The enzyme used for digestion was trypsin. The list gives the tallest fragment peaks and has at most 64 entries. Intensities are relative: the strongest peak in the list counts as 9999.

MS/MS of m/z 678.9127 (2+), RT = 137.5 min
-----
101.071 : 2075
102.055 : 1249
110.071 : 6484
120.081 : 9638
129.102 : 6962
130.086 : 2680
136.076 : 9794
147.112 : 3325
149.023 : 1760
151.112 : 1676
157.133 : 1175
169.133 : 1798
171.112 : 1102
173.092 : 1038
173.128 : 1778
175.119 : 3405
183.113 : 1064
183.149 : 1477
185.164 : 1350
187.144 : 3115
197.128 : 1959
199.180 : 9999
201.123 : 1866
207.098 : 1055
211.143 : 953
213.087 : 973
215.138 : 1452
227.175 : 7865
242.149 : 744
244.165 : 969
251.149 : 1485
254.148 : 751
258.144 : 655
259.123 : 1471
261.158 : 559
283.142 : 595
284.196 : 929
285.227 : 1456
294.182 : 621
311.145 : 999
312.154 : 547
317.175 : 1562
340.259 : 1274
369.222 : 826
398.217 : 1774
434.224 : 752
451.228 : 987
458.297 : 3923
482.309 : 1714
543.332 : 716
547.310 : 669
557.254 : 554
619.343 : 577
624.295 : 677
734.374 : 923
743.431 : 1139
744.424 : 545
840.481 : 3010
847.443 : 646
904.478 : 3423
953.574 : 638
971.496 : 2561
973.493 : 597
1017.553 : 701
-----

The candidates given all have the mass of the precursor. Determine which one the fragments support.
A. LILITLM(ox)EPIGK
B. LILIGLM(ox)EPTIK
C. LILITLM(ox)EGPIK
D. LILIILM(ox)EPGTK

The answer is LILIGLM(ox)EPTIK, option B. Series b and y, matched ions: 5 for A, 7 for B, 5 for C and 5 for D.

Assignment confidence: almost certain, 99%
Matched peaks:
- a2+, 199.180
- b2+, 227.175
- y1-H2O+, 129.102
- y4+, 458.297
- y8+, 904.478
- y1+, 147.112
- y8-CH4SO+, 840.481
- y1-NH3+, 130.086
- b3+, 340.259
- imm E, 102.055
- int(LIG), 284.196
- y6+, 734.374
- y9+, 1017.553